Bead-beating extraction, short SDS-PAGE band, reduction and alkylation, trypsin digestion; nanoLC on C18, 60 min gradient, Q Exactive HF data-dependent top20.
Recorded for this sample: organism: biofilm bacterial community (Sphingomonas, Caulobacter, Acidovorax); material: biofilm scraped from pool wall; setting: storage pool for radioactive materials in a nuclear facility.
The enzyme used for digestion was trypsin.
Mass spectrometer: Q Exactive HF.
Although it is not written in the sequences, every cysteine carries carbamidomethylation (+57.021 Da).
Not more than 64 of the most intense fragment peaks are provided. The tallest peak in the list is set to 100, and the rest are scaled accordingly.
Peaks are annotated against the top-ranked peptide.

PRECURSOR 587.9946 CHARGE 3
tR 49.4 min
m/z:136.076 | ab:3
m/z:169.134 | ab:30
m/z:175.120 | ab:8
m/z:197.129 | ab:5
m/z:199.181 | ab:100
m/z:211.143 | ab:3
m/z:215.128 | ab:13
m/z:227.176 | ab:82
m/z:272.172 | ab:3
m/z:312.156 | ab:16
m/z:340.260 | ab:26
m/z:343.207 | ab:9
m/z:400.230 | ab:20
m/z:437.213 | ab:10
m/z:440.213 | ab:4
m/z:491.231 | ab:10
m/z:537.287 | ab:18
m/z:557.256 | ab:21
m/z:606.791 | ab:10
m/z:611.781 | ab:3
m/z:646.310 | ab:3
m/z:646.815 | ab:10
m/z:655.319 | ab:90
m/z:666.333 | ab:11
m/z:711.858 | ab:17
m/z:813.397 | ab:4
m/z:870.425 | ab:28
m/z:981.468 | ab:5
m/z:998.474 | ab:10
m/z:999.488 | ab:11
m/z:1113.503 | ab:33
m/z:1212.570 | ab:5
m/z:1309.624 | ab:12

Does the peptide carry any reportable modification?
None.

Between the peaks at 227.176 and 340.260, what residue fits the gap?
The gap amounts to 113.084; the matching residue is leucine or isoleucine (L/I) at residue mass 113.084.

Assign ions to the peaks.
175.120 = y1 | 343.207 = y3 | 400.230 = y4 | 537.287 = y5 | 666.333 = y6 | 813.397 = y7 | 870.425 = y8 | 998.474 = y9 | 1113.503 = y10 | 557.256 = y10^2 | 1212.570 = y11 | 606.791 = y11^2 | 1309.624 = y12 | 655.319 = y12^2 | 711.858 = y13^2 | 227.176 = b2 | 340.260 = b3 | 491.231 = y9-NH3^2 | 646.310 = y12-H2O^2 | 199.181 = a2 | 169.134 = PV-CO internal | 197.129 = PV internal | 211.143 = LP internal | 312.156 = PVD internal | 440.213 = PVDQ internal

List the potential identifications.
1) LIILPVDQGFEHGPAR (prob. 0.99)